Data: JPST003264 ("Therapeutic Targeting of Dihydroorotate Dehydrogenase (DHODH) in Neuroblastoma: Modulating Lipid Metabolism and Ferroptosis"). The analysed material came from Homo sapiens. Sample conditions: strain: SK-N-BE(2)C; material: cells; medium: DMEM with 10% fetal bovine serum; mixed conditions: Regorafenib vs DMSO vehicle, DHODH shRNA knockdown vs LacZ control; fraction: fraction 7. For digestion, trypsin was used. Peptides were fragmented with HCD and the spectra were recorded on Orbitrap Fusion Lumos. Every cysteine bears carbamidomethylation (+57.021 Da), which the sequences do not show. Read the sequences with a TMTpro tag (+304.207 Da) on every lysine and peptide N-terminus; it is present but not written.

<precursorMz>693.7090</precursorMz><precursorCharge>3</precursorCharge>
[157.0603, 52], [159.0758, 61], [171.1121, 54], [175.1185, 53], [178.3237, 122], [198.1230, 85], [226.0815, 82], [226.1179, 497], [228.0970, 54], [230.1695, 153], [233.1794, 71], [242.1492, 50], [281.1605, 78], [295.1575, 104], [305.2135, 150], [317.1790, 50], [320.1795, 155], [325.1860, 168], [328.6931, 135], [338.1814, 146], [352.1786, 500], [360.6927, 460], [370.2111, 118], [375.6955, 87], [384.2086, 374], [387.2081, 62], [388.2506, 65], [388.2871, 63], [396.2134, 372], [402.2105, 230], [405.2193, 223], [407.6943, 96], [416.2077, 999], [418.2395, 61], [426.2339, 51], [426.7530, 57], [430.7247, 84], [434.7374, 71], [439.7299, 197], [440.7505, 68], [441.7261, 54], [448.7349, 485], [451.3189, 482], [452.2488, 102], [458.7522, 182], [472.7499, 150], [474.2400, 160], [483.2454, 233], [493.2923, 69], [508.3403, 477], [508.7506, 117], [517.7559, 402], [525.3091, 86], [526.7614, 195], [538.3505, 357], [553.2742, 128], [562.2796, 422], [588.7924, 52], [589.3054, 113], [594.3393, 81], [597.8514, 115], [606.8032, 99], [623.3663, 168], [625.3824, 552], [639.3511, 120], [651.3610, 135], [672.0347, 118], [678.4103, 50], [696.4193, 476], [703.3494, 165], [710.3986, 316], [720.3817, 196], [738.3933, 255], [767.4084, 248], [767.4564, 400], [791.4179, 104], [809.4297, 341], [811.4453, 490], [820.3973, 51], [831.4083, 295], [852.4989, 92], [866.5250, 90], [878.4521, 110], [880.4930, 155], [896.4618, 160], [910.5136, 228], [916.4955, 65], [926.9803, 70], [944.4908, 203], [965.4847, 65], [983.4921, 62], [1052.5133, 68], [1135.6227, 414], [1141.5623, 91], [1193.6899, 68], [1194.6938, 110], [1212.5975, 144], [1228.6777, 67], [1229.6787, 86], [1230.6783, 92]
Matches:
#1 M[Oxidation]HNQIPQVTSDGK | 0.99
Modified residues: oxidation on M1
Monoisotopic mass: 2078.1076 Da
Error: -1.2 ppm
Matched intensity: 35%
Bonds covered: 11 of 12
Source protein: ATP-dependent RNA helicase DDX1 (DDX1, Q92499)
Protein's organism: Homo sapiens
Observed mass: 2078.105 Da
Matched peaks: 295.1575 b2++, 305.2135 tag ion, 325.1860 int. PQV, 352.1786 b3++, 407.6943 b4-NH3++, 416.2077 b4++, 426.2339 int. PQVT, 451.3189 y1+, 452.2488 b1+, 472.7499 b5++, 508.3403 y2+, 525.3091 b2-CH4SO+, 589.3054 b2+, 623.3663 y3+, 639.3511 b3-CH4SO+, 703.3494 b3+, 710.3986 y4+, 767.4084 b4-CH4SO+, 811.4453 y5+, 831.4083 b4+, 880.4930 b5-CH4SO+, 910.5136 y6+, 916.4955 a5+, 944.4908 b5+, 1135.6227 y8+
Further peaks fit a co-eluting peptide: TSTGSASSSAAVAASSK [z=3] - 493.2923 b2+, 538.3505 y2+, 594.3393 b3+, 625.3824 y3+, 651.3610 b4+, 696.4193 y4+, 738.3933 b5+, 767.4564 y5+, 809.4297 b6+, 866.5250 y6+, 896.4618 b7+, 983.4921 b8+, 1141.5623 b10+, 1212.5975 b11+